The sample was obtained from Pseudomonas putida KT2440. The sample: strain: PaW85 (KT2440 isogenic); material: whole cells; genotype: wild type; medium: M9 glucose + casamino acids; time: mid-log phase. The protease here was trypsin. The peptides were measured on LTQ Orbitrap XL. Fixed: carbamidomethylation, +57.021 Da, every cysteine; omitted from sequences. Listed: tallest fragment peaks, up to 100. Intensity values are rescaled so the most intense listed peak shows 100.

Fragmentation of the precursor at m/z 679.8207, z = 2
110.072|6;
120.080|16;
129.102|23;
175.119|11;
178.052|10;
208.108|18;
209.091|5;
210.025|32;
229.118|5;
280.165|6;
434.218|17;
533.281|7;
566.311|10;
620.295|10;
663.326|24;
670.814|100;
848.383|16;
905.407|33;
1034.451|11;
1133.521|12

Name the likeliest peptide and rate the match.
* QPVEGPMWMQR - 99%

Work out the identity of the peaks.
parent-H2O++	670.814
y7+	905.407
b2-H2O+	208.108
y3+	434.218
y6+	848.383
y9+	1133.521
y1+	175.119
y8+	1034.451
y4+	620.295
internal VE	229.118
b2-NH3+	209.091

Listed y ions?
y1, y3, y4, y6, y7, y8 and y9.

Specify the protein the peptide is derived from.
Xanthine permease (xanP, Q88FU0), residues 292 to 302.